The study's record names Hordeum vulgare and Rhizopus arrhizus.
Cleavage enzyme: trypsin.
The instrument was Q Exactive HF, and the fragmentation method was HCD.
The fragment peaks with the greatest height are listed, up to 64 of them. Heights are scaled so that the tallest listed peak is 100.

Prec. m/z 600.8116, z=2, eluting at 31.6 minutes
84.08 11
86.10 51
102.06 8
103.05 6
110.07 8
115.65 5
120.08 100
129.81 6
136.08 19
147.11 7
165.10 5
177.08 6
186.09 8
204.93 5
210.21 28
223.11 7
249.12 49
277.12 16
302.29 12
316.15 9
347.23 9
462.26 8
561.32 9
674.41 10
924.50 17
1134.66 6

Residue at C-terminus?
Lysine, K.

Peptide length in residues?
The peptide is 10 residues long.

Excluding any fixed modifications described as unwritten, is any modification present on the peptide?
No.

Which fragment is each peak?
[(84.08, "immonium K-NH3"), (86.10, "immonium L/I"), (102.06, "immonium E"), (120.08, "immonium F"), (136.08, "immonium Y"), (147.11, "y_1"), (249.12, "a_2"), (277.12, "b_2"), (347.23, "y_3"), (462.26, "y_4"), (561.32, "y_5"), (674.41, "y_6"), (924.50, "y_8")]

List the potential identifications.
FESYIVDTVK (99%)

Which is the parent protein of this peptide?
Coth-domain-containing protein (G6F51_000981, A0A9P7CGV2, Rhizopus oryzae), residues 430 to 439 (not unique: other genes encoding it, 3).

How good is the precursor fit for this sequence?
A theoretical m/z of 600.8110 puts the error at +1.0 ppm.